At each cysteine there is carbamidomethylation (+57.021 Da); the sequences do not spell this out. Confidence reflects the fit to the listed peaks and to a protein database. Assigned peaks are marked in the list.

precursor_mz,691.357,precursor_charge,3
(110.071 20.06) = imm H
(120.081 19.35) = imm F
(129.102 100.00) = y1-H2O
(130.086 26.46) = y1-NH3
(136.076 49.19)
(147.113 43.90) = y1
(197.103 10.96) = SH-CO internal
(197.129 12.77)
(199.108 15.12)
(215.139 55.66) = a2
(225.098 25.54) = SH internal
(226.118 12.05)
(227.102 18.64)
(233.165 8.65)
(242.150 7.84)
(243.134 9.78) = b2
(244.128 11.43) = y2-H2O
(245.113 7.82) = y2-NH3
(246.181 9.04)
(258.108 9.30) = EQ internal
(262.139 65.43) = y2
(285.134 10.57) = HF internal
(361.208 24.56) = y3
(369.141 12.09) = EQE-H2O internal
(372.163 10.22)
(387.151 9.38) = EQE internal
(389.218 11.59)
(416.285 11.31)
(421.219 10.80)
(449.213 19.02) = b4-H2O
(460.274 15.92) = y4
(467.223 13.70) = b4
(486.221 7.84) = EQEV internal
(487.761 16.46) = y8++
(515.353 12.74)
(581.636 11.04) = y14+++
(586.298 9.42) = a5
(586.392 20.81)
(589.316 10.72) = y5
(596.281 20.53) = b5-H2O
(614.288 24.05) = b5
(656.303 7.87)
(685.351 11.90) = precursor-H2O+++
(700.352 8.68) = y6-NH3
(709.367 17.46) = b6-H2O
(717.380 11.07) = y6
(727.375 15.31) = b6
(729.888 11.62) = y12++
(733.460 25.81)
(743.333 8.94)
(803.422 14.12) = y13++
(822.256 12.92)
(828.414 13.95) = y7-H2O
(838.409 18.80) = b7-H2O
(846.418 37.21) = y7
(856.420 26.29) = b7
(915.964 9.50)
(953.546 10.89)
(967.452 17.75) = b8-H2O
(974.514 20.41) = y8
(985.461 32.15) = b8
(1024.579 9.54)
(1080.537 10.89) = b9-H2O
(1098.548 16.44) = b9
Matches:
- ELSHFLEEIKEQEVVDK - 99%
Molecular formula: C92H146N22O32; Explained intensity: 75%; Bond coverage: 15 of 16; From protein: Protein S100-B (S100B, P04271); Residues: 40-56

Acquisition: The sample was obtained from Homo sapiens. Sample conditions: clinical group: histologically normal; time: adult; material: spinal cord; extract: basic reversed-phase peptide fractionation; method: basic reversed-phase fractionation, LTQ Orbitrap Elite; fraction: 06. Peptides were fragmented with HCD.